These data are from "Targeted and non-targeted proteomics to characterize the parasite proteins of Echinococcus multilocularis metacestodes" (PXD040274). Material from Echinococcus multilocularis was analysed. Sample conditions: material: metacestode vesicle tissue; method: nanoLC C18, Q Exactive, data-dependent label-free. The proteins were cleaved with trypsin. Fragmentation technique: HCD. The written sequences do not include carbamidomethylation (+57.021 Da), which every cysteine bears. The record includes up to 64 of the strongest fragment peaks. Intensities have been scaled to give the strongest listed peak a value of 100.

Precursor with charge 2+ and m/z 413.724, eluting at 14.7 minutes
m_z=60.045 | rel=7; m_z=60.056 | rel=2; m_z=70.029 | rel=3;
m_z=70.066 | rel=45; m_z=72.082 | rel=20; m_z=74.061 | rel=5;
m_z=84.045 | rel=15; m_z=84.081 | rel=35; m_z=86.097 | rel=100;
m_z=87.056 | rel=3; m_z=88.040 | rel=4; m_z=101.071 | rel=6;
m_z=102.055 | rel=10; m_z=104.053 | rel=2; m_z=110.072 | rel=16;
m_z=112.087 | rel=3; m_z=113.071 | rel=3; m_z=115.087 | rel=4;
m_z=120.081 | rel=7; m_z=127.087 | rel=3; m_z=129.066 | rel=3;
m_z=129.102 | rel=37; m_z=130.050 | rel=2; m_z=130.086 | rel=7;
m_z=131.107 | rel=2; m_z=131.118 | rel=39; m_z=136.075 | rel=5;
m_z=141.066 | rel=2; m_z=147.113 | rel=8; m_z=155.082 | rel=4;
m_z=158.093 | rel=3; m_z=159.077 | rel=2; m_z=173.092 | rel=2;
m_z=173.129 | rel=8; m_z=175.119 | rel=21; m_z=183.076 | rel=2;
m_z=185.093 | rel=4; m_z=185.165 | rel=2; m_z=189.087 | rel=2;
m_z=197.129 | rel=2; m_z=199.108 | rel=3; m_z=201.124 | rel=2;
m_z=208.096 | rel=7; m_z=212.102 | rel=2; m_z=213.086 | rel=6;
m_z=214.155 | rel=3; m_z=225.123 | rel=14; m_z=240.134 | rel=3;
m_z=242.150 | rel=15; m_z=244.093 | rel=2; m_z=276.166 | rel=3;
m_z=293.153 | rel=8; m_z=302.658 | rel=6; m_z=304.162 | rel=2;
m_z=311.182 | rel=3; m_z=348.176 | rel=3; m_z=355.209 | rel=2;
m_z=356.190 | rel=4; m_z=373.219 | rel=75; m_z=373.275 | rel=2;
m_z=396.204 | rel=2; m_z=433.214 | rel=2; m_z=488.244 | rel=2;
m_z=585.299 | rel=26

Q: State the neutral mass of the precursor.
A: 825.433 Da [(m/z − 1.00728) × 2].

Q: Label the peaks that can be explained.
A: {"y1 +R": 175.119, "y2 +T": 276.166, "y3 +P": 373.219, "y4 +D": 488.244, "y5 +P": 585.299, "y5^2+": 293.153, "b2 +LQ": 242.150, "y1-NH3": 158.093, "y3-H2O": 355.209, "y3-NH3": 356.190, "y6-H2O^2+": 348.176, "b2-NH3": 225.123, "a2": 214.155, "int(PD-CO)": 185.093, "int(PT)": 199.108, "int(PD)": 213.086, "imm. P": 70.066, "imm. T": 74.061, "imm. Q-NH3": 84.045, "imm. L/I": 86.097, "imm. D": 88.040, "imm. Q": 101.071, "imm. R-NH3": 112.087}

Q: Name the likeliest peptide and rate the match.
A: LQPDPTR
Certainty: almost certain
Other candidates: none

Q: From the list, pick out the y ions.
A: y1, y2, y3, y4 and y5.

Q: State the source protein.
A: Alpha-galactosidase (EmuJ_000340500, A0A068Y1K3), residues 109 to 115; the same sequence is also encoded elsewhere (other genes: 1).

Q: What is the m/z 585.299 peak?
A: m/z 585.299 = y5; the last 5 residues (PDPTR), charge 1+.